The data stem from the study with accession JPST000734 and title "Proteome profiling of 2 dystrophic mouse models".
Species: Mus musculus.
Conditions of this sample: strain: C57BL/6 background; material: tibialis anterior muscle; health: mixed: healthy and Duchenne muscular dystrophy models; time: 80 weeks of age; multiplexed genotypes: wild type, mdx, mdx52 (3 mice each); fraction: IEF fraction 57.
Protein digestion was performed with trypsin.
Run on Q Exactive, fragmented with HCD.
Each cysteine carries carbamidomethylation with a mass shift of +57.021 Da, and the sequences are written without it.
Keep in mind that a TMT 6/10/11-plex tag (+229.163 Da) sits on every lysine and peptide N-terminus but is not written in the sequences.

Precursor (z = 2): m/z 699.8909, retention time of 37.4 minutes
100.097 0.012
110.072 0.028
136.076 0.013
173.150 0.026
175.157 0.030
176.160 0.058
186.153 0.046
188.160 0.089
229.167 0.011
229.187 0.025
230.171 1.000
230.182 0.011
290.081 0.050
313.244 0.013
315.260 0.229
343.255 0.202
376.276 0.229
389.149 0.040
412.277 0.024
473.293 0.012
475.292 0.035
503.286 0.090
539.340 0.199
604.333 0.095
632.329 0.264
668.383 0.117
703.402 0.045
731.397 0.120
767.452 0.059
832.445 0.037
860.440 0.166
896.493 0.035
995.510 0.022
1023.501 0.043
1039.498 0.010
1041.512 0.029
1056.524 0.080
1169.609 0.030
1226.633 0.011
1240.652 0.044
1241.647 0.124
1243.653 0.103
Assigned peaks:
mz,ion
376.276,y1+ +K
539.340,y2+ +Y
668.383,y3+ +E
767.452,y4+ +V
896.493,y5+ +E
1056.524,y6+ +C
343.255,b1+ +I
503.286,b2+ +C
632.329,b3+ +E
731.397,b4+ +V
860.440,b5+ +E
1023.501,b6+ +Y
1039.498,y6-NH3+
315.260,a1+
475.292,a2+
604.333,a3+
703.402,a4+
832.445,a5+
995.510,a6+
290.081,internal CE
389.149,internal CEV
136.076,immonium Y
230.171,tag ion
Suggested sequence: ICEVEYK (high, 99%)
Mods: only the fixed ones; Theoretical neutral mass: 1397.7630 Da; Share of listed intensity explained: 81%; Protein's organism: Mus musculus; Observed mass: 1397.767 Da; Stretches of unproven order: none